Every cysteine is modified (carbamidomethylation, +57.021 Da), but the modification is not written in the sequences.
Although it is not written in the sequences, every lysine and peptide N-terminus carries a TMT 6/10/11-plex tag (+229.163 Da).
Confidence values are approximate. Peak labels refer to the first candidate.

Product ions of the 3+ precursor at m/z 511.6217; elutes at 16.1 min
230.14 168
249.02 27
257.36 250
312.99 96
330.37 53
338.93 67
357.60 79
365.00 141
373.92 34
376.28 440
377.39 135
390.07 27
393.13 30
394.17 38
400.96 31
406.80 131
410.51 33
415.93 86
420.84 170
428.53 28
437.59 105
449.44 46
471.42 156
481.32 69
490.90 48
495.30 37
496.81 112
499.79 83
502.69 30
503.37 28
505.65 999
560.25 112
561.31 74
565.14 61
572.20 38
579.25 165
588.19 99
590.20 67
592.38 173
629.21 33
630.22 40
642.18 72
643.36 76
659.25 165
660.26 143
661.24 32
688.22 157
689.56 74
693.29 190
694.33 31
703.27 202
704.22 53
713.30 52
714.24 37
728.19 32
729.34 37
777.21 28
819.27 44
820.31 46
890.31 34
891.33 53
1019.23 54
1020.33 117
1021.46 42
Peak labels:
376.28 y1
703.27 b4
693.29 y4
592.38 y3
420.84 b5(2+)
579.25 b8(2+)
471.42 b6(2+)
377.39 y1 iso1
415.93 y5(2+)
590.20 b3
704.22 b4 iso1
694.33 y4 iso1
ID: SCLIHTSEK 95%
PTMs: only the fixed ones
Calculated mass: 1531.8434 Da
Error: -0.1 ppm
Share of listed intensity explained: 29%
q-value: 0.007
Protein: Zinc transporter ZIP6 (SLC39A6, Q13433)
Taxon: Homo sapiens
Residues whose order the peaks leave open: S1-L3, S7-E8

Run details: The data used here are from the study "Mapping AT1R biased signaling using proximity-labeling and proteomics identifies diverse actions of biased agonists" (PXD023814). Origin (species): Homo sapiens. The sample: material: cells (streptavidin-enriched proximity-labeled proteins); genotype: doxycycline-inducible AT1R-APEX overexpression; extract: biotin-streptavidin enrichment; method: TMT multiplexed labeling, Orbitrap. Protein cleavage by trypsin. Tandem mass spectra were obtained by CID. Fragments were measured at unit resolution, so match them within 0.5 m/z.